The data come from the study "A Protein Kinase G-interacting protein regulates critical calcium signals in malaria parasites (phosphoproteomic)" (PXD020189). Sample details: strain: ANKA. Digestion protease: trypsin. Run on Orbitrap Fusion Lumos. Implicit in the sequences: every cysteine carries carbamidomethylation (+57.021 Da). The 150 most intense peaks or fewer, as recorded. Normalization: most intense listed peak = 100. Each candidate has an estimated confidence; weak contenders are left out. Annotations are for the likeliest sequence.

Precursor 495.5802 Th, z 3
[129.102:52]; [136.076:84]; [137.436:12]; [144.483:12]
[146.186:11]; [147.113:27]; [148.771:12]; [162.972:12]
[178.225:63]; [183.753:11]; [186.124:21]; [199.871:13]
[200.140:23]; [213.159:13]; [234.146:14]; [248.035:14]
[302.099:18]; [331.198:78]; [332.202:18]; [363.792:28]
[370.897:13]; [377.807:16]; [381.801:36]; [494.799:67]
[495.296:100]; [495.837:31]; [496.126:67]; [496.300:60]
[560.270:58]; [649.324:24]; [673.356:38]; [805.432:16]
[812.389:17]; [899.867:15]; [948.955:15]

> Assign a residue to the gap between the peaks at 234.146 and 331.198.
Difference 97.052, in line with proline (P) (residue mass 97.053).

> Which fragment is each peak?
129.102 -> y1-H2O, 136.076 -> immonium Y, 147.113 -> y1, 234.146 -> y2, 331.198 -> y3, 332.202 -> y3 iso1, 560.270 -> y5, 649.324 -> b5, 673.356 -> y6, 812.389 -> b6

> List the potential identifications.
  IKDEYYINDPSK (confident)

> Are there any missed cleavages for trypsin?
1 found, after K2.

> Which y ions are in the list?
y1, y2, y3, y5 and y6.